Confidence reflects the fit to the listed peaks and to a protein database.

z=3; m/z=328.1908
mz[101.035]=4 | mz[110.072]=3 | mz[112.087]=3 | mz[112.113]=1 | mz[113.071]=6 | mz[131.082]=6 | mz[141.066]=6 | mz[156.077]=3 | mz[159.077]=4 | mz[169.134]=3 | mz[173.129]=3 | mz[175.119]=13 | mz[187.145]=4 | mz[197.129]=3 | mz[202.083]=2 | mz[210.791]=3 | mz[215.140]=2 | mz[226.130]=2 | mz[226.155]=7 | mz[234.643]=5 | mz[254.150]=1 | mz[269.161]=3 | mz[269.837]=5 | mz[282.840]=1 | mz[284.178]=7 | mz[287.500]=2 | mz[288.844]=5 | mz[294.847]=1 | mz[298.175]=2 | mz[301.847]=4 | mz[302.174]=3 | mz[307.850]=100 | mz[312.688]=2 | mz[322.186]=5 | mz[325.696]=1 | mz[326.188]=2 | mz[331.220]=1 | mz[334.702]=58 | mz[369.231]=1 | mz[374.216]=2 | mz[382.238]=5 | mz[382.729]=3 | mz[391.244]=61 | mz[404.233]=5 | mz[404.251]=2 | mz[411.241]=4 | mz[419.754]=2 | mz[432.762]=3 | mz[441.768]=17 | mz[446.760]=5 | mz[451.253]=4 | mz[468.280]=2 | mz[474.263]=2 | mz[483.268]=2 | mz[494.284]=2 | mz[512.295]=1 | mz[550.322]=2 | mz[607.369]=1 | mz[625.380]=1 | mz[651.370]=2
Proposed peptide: [Carbamyl]-GTLTVHRR (very strong)
Precursor mass error: +3.8 ppm; Intensity explained: 52%; Bonds covered: 7 of 7; Protein match: RB-associated KRAB zinc finger protein (RBAK, Q9NYW8); Protein positions: 302-309; Taxon: Homo sapiens
Matched peaks:
m/z 101.04: b1+
m/z 110.07: immonium H
m/z 112.09: immonium R-NH3
m/z 175.12: y1+
m/z 187.15: int. TL-CO
m/z 197.13: int. TL-H2O
m/z 202.08: b2+
m/z 215.14: int. TL
m/z 226.13: y3-NH3++
m/z 234.64: y3++
m/z 284.18: y4++
m/z 294.85: y7+++
m/z 322.19: parent-H2O+++
m/z 325.70: y5-H2O++
m/z 326.19: y5-NH3++
m/z 331.22: y2+
m/z 334.70: y5++
m/z 382.24: y6-H2O++
m/z 382.73: y6-NH3++
m/z 391.24: y6++
m/z 432.76: y7-H2O++
m/z 441.77: y7++
m/z 451.25: y3-NH3+
m/z 468.28: y3+
m/z 494.28: int. TVHR
m/z 550.32: y4-NH3+
m/z 651.37: y5-NH3+

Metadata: Taxonomy: Homo sapiens. Conditions of this sample: strain: U2OS; material: cells; method: Q Exactive HF; fraction: F6. Enzyme used for proteolysis: trypsin. Frag. method: HCD.